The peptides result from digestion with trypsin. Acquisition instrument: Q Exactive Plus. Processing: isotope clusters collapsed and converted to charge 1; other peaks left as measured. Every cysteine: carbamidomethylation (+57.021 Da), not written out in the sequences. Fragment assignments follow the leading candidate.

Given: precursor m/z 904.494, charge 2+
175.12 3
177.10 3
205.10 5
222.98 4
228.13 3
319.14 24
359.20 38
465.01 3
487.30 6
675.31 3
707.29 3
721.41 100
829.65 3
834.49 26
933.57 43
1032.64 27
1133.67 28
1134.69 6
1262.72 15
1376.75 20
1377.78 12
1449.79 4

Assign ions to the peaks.
175.12 [y1 +R], 359.20 [y3 +PS], 487.30 [y4 +K], 721.41 [y6 +PH], 834.49 [y7 +L], 933.57 [y8 +V], 1032.64 [y9 +V], 1133.67 [y10 +T], 1262.72 [y11 +E], 1376.75 [y12 +N], 205.10 [b2 +GF], 319.14 [b3 +N], 675.31 [b6 +LNE], 1449.79 [b13], 177.10 [a2], 228.13 [int. NL]

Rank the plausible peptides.
1. GFNLNETVVLPHKPSR - 99%

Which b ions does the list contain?
b2, b3, b6 and b13.

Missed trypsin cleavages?
None present.